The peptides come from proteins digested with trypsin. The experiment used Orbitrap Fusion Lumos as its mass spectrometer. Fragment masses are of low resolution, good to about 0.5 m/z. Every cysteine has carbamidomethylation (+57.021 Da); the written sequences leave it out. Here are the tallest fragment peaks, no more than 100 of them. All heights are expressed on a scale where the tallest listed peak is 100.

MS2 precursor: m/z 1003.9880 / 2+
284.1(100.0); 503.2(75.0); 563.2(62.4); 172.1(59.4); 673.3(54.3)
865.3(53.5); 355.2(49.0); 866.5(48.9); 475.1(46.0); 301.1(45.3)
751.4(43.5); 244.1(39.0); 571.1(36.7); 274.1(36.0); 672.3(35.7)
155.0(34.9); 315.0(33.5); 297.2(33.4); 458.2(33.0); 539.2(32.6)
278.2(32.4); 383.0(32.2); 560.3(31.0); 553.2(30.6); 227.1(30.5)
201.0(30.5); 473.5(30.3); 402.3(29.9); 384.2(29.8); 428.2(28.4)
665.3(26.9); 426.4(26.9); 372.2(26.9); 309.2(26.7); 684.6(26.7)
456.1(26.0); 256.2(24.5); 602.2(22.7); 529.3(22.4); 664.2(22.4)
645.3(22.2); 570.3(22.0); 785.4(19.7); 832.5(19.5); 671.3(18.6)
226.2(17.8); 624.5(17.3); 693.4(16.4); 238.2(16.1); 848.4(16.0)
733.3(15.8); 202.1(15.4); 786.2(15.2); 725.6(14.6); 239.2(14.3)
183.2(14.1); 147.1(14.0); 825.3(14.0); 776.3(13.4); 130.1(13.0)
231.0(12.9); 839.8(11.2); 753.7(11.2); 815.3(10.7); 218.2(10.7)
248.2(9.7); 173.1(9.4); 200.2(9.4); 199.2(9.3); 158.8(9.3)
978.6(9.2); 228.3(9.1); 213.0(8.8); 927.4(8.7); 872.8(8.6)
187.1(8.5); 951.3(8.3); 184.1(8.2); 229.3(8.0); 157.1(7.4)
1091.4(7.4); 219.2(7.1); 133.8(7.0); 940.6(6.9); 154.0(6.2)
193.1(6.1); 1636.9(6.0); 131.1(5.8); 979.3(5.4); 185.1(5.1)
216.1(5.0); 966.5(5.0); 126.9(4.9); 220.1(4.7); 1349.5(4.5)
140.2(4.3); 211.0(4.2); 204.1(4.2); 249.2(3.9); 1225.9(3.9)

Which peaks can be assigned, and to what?
y1-NH3 130.1
y1 147.1
b2-H2O 154.0
b2-NH3 155.0
b2 172.1
y2 278.2
b3-NH3 284.1
b3 301.1
b4-NH3 355.2
b4 372.2
b5-NH3 456.1
y5 563.2
b6 602.2
y7-H2O 733.3
y7 751.4
b9-H2O 785.4
y8-NH3 848.4
y8 865.3
y19-H2O++ 966.5
y9 978.6

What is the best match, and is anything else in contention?
1. GNEATEGSGLLLNSTGDLMK | near certain, 99%

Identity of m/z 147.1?
Peak m/z 147.1 -> y1: the last residue (K), charge 1+.

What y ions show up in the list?
y1, y2, y5, y7, y8 and y9.